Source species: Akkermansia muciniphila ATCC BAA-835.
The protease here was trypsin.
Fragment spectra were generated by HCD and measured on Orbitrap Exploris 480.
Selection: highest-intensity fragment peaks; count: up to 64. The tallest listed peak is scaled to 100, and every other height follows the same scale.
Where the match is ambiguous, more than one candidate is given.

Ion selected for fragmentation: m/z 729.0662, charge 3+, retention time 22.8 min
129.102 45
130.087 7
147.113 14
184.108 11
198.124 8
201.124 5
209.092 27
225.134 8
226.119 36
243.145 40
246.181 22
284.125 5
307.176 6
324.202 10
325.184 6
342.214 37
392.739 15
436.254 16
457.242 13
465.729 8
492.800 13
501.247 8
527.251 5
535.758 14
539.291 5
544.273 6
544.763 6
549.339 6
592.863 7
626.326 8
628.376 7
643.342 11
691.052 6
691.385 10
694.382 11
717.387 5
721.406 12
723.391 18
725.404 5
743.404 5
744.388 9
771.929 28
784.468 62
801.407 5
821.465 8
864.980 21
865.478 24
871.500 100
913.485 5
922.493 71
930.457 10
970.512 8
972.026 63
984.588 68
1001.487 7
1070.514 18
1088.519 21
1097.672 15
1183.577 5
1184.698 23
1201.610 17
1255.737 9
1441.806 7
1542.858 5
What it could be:
1. NKVDSVTGEASIISPGRVEVK: 0.99
PTMs: none; Molecular formula: C93H161N27O33; Theoretical neutral mass: 2184.1750 Da; Matched intensity: 91%; Cleavages seen: 16 of 20; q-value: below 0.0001; Protein match: Dihydrolipoyl dehydrogenase (Amuc_1689, B2UM63); Location: 104-124; Protein's organism: Akkermansia muciniphila; Residues the ladder does not order: P15-E19
Ion assignments:
129.102 45 y1-H2O
130.087 7 y1-NH3
147.113 14 y1
184.108 11 ?
198.124 8 ?
201.124 5 int VT
209.092 27 ?
225.134 8 b2-H2O
226.119 36 b2-NH3
243.145 40 b2
246.181 22 y2
284.125 5 ?
307.176 6 ?
324.202 10 b3-H2O
325.184 6 b3-NH3
342.214 37 b3
392.739 15 y7++
436.254 16 y8++
457.242 13 b4
465.729 8 b9++
492.800 13 y9++
501.247 8 b10++
527.251 5 b5-NH3
535.758 14 b11-H2O++
539.291 5 int PGRVE
544.273 6 b5
544.763 6 b11++
549.339 6 y10++
592.863 7 y11++
626.326 8 ?
628.376 7 y12++
643.342 11 b6
691.052 6 y20+++
691.385 10 y20+++ iso1
694.382 11 ?
717.387 5 ?
721.406 12 y14++
723.391 18 precursor-NH3+++
725.404 5 ?
743.404 5 ?
744.388 9 b7
771.929 28 y15++
784.468 62 y7
801.407 5 b8
821.465 8 y16++
864.980 21 y17++
865.478 24 y17++ iso1
871.500 100 y8
913.485 5 y18-H2O++
922.493 71 y18++
930.457 10 b9
970.512 8 b19++
972.026 63 y19++
984.588 68 y9
1001.487 7 b10
1070.514 18 b11-H2O
1088.519 21 b11
1097.672 15 y10
1183.577 5 ?
1184.698 23 y11
1201.610 17 b12
1255.737 9 y12
1441.806 7 y14
1542.858 5 y15